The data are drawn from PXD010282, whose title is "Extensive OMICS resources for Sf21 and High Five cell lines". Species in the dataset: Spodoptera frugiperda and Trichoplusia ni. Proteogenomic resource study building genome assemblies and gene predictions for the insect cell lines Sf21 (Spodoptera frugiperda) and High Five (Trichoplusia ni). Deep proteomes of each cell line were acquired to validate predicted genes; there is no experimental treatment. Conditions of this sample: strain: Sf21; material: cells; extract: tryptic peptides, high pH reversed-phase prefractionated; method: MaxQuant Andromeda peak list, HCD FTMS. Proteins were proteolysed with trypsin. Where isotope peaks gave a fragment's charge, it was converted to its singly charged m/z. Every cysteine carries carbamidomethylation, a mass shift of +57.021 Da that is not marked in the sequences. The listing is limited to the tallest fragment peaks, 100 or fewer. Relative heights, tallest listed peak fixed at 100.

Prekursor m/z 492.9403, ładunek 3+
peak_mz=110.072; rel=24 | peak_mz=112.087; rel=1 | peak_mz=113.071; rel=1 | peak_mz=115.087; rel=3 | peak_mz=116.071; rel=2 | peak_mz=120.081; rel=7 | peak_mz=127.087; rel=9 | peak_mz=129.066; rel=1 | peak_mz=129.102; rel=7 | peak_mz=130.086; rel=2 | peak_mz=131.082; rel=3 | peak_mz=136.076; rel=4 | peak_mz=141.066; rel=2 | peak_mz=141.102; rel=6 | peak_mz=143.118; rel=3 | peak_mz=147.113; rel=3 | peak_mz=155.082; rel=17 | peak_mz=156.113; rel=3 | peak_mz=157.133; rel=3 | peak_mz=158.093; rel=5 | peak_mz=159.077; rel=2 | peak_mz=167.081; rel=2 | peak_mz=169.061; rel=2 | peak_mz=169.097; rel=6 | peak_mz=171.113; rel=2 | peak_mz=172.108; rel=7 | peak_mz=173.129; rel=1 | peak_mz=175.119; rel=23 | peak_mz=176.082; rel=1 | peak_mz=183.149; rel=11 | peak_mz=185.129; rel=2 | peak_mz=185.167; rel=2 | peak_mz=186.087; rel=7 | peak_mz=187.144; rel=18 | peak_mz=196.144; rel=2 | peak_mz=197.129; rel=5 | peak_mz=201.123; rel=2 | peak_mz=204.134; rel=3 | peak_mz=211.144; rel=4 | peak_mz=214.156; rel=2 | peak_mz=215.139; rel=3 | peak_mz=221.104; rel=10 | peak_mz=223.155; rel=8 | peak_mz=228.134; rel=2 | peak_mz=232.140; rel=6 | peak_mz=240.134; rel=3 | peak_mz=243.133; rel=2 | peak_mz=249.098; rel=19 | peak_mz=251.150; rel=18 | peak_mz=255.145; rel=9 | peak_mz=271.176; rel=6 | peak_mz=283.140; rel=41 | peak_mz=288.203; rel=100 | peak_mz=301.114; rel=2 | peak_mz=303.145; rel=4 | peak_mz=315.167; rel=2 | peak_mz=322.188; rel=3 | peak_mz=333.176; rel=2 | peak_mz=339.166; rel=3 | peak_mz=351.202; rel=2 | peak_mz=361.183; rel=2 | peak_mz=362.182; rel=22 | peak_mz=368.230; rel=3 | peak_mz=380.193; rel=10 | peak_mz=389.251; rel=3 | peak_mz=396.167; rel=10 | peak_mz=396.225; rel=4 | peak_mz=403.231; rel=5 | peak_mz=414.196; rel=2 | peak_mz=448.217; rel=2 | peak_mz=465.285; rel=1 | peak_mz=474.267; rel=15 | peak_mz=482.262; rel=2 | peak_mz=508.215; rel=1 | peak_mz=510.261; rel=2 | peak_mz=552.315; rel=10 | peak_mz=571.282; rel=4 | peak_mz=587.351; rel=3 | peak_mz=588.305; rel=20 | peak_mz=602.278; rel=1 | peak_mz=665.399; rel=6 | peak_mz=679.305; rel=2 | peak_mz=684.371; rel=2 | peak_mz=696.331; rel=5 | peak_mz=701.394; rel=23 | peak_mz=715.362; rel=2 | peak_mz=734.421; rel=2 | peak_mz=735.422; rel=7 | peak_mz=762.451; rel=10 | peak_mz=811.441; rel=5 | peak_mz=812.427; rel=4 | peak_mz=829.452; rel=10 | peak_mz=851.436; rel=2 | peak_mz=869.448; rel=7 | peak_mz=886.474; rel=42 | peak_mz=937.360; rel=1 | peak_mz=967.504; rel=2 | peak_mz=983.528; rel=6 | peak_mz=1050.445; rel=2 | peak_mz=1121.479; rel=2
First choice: TKAEDGLPLYTIR (99%)
Modified residues: none | Elemental formula: C66H109N17O21 | Monoisotopic mass: 1475.7984 Da | Precursor error: +0.5 ppm | Cleavages seen: 7 of 12 | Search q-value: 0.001 | Source protein: Dipeptidyl peptidase 3 (LOC118282455, A0A9R0E2C0) | Stretches of unproven order: T1-G6
Annotated peaks:
175.12  y1
288.20  y2
389.25  y3
552.32  y4
665.40  y5
762.45  y6
602.28  b6
715.36  b7
158.09  y1-NH3
271.18  y2-NH3
112.09  immonium R-NH3
136.08  immonium Y